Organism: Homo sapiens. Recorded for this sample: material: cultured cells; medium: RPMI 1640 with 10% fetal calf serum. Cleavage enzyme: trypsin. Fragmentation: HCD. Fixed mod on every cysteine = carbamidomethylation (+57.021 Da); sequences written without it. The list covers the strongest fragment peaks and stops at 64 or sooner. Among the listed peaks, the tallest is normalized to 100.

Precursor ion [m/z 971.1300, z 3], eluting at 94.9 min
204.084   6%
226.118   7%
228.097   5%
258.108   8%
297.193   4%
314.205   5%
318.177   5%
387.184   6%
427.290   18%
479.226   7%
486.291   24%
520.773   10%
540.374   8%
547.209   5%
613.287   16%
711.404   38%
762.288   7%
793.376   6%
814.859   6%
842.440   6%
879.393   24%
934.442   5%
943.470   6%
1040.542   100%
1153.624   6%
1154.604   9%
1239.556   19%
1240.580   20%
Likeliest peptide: KEEPEPETEAVSSSQEIPTMPQPIEK isolated at M+1 [moderate, 75%]; else KEEPEPETEAVSSSQ[+0.9840]EIPTMPQPIEK [very low, 15%]
Measured neutral mass: 2910.368 Da (M+1 peak)
Annotated peaks, taking the likeliest candidate: 226.118: internal PQ, 258.108: internal QE, 387.184: b3, 486.291: y4, 520.773: y9^2, 613.287: b5, 711.404: y6, 814.859: b15^2, 842.440: y7, 879.393: b16^2, 1040.542: y9, 1153.624: y10, 1239.556: b11